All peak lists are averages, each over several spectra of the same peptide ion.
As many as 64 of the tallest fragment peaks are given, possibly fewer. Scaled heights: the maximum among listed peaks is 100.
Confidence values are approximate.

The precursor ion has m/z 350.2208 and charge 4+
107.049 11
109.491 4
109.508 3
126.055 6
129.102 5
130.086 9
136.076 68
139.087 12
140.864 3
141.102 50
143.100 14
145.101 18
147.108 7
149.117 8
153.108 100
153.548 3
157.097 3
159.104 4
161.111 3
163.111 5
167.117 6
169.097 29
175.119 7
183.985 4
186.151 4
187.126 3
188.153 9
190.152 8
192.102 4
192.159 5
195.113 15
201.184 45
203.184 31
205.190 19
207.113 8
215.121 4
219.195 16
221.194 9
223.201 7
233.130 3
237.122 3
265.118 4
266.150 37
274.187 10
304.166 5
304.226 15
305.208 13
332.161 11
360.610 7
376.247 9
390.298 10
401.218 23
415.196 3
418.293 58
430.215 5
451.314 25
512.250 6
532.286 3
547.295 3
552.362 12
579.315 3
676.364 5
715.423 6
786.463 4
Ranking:
1) [iTRAQ8plex]-IPPAYTK[iTRAQ8plex] (high)
Calculated mass: 1396.8540 Da; Bond coverage: 5 of 6; Taxon: Arabidopsis thaliana; Residues whose order the peaks leave open: none
Peak assignments: 451.31: y1; 552.36: y2; 715.42: y3; 786.46: y4; 418.29: b1; 390.30: a1; 266.15: internal PPA; 332.16: internal PAY; 136.08: Imm-Y; 305.21: whole tag

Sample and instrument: Origin (species): Arabidopsis thaliana. Spectra were acquired by HCD fragmentation.